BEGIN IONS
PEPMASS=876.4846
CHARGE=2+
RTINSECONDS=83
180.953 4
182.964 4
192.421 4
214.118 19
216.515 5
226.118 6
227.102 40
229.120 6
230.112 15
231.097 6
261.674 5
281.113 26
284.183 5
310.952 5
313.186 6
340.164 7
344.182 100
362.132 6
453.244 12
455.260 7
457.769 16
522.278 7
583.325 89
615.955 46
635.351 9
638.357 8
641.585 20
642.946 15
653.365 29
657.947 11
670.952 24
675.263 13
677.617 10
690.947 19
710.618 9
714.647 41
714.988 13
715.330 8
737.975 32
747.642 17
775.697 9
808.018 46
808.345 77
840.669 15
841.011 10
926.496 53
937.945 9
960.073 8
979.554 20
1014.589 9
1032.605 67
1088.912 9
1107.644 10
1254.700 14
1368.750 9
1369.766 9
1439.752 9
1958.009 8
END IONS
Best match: VNVANFQFLFNLGLR (probable, 90%)
Mods: none | Formula: C83H126N22O20 | Monoisotopic mass: 1750.9519 Da | Precursor error: +1.6 ppm | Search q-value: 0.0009 | Protein: Outer membrane protein (F7218_00625, A0A7K1NYC0) | Position in protein: 623-637 | Protein's organism: Helicobacter pylori | Order not shown by the fragments: V1-N2, F8-R15
Peaks accounted for: {"y8": 979.554, "b2": 214.118, "y10": 1254.700, "y9": 1107.644, "y12": 1439.752, "y11": 1368.750, "b3": 313.186}

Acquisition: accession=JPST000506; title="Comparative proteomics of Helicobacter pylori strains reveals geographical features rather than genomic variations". Experimental condition: organism: Helicobacter pylori. Proteolysis: trypsin.